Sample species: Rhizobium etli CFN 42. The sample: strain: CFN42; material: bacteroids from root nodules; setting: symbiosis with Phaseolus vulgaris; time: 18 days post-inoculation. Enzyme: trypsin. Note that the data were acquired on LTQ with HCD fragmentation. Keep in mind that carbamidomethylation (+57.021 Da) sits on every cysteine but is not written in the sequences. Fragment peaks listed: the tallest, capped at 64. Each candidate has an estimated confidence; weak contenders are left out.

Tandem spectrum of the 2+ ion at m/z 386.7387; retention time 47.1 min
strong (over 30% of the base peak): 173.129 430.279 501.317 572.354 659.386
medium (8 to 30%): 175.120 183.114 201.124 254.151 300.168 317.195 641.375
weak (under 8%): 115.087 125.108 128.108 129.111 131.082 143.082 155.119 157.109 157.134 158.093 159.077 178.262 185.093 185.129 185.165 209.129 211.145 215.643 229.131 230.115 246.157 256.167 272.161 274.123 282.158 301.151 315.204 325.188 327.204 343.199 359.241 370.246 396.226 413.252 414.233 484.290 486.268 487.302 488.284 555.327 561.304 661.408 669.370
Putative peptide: LSAAIAAR [50%]; or ISAALAAR [50%]
These differ only by I and L, which have the same mass.
Marked peaks for the first candidate:
ion	m/z
internal AA-28	115.09
internal SA-28	131.08
internal AA	143.08
y(1)-18	157.11
internal AI-28	157.13
y(1)-17	158.09
internal SA	159.08
a(2)	173.13
y(1)	175.12
b(2)-18	183.11
internal AI	185.13
b(2)	201.12
y(4)(2+)	215.64
y(2)-17	229.13
internal SAA	230.12
y(2)	246.16
b(3)-18	254.15
internal AAI	256.17
b(3)	272.16
y(3)-17	300.17
a(4)	315.20
y(3)	317.20
b(4)-18	325.19
internal AAIA	327.20
b(4)	343.20
y(4)-17	413.25
y(4)	430.28
y(5)-17	484.29
y(5)	501.32
y(6)-17	555.33
y(6)	572.35
y(7)-18	641.38
y(7)	659.39